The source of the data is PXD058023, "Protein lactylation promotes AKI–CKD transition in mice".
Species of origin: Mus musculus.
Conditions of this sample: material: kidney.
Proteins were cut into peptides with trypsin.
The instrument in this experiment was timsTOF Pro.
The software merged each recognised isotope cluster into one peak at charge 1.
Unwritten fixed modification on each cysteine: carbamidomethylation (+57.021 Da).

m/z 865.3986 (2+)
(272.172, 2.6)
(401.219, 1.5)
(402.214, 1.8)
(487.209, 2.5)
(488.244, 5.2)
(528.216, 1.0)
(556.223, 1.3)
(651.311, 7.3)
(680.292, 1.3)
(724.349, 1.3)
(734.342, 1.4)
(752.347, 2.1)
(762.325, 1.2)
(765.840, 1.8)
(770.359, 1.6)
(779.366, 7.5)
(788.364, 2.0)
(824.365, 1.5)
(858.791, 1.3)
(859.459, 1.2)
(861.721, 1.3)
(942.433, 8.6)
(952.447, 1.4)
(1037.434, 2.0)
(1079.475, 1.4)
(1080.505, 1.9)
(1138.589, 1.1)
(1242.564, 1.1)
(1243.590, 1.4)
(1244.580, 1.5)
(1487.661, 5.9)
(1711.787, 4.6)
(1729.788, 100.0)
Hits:
#1 ELEDSK(hib)YQYSEPR | 90%
Mods: hydroxyisobutyrylation on K6
Molecular formula: C75H112N18O29
Mass error: -0.9 ppm
Matched intensity: 83%
Bonds covered: 8 of 12
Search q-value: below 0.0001
Protein match: AMP deaminase 3 (Ampd3, O08739)
Residues: 426-438
Fragment annotation:
272.172,y2
401.219,y3
488.244,y4
651.311,y5
779.366,y6
942.433,y7
1243.590,y9
1487.661,y11
487.209,b4
788.364,b6
1079.475,b8
1242.564,b9
556.223,b5-H2O
770.359,b6-H2O
1729.788,precursor